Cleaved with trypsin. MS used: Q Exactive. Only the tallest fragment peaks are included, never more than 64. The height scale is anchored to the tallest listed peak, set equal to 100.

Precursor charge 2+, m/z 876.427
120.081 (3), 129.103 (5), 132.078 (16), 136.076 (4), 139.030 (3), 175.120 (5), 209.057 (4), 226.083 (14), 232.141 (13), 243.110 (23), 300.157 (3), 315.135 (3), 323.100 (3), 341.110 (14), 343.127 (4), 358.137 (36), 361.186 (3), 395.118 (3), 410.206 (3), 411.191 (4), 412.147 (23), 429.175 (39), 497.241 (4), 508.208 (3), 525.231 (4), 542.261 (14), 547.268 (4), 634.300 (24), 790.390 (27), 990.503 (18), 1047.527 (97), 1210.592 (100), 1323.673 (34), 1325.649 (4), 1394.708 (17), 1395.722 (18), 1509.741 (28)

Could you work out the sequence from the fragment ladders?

The neutral mass of the precursor (m/z 876.427, 2+) is 1750.839 Da.

y-ion ladder, read starting at the C-terminus, from H2O plus a proton (19.018):
y1 175.120: +156.102 = R
y2 232.141: +57.021 = G
y3 361.186: +129.045 = E
y4 547.268: +186.082 = W
y5 634.300: +87.032 = S
y ion 790.390: +156.090 = a mass that would fit R, or G + V
y ion 990.503: +200.113 = a mass that would fit L/I + S, or T + V
y ion 1047.527: +57.024 = G
y ion 1210.592: +163.065 = Y
y ion 1323.673: +113.081 = L/I
y ion 1394.708: +71.035 = A
y ion 1509.741: +115.033 = D
Beyond the last y ion, up to the whole peptide (MH+): 242.11 = a mass that would fit N + Q

In the b series, reading runs from the N-terminus and begins at a proton (1.007):
b2 243.110: +242.103 = a mass that would fit N + Q
b3 358.137: +115.027 = D
b4 429.175: +71.038 = A
b5 542.261: +113.086 = L/I

Reading, N- to C-terminus: [gap 242.103]DALYG[gap 200.113][gap 156.090]SWEGR (unresolved stretches are given as masses). L stands for leucine or isoleucine, which have the same mass.

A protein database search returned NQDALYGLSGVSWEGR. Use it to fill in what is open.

- NQ: calculated 242.102, observed 242.103
- LS: calculated 200.116, observed 200.113
- GV: calculated 156.090, observed 156.090
The whole peptide comes to 1750.827 Da, against 1750.839 measured.

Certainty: 99%
Annotated peaks:
immonium Y 136.076
y1 175.120
b2-NH3 226.083
y2 232.141
b2 243.110
int. DAL 300.157
b3-NH3 341.110
b3 358.137
y3 361.186
b4-NH3 412.147
b4 429.175
b5-NH3 525.231
b5 542.261
y4 547.268
y5 634.300
y7 790.390
y9 990.503
y10 1047.527
y11 1210.592
y12 1323.673
y13 1394.708
y13 iso1 1395.722
y14 1509.741